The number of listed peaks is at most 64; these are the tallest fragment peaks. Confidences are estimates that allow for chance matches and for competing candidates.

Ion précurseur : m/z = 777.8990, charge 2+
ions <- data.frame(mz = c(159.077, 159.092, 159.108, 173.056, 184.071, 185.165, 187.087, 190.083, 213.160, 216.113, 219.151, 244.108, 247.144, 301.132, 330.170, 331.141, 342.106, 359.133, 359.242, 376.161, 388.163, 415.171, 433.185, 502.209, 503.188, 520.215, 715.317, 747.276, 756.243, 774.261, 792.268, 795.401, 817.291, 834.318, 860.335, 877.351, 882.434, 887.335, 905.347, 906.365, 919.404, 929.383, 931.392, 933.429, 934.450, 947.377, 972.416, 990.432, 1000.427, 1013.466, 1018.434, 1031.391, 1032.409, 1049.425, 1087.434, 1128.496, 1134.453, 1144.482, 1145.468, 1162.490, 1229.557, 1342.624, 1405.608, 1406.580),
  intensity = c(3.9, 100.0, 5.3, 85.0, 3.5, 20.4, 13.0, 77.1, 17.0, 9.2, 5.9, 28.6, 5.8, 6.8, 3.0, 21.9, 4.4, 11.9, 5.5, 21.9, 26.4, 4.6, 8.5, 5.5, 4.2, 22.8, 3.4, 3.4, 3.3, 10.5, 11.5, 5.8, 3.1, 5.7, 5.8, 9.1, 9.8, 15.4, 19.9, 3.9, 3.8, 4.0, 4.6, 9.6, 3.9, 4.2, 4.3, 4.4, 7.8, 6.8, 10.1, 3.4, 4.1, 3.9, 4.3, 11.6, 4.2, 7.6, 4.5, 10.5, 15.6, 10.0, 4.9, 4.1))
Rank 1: VILTDMSSYADALR
Confidence: fairly high, 90%
PTMs: none
Theoretical neutral mass: 1553.7759 Da
Matched intensity: 13%
Backbone bonds with an ion: 7 of 13
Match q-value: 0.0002
What each peak is: [(185.165, "a2"), (213.160, "b2"), (359.242, "y3"), (795.401, "y7"), (882.434, "y8"), (1013.466, "y9"), (1128.496, "y10"), (1229.557, "y11"), (1342.624, "y12")]

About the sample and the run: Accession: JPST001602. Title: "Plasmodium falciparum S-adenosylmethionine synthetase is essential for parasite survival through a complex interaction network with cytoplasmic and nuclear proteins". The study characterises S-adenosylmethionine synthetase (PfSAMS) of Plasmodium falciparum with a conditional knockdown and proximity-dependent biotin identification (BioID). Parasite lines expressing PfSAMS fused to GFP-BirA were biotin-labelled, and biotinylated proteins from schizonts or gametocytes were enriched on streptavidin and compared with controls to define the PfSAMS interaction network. The sample: organism: Plasmodium falciparum; strain: NF54; extract: streptavidin pull-down of biotinylated proteins; method: nanoLC-MS/MS Orbitrap Exploris 480 DDA positive mode. Digestion enzyme: trypsin. Dissociation method: HCD.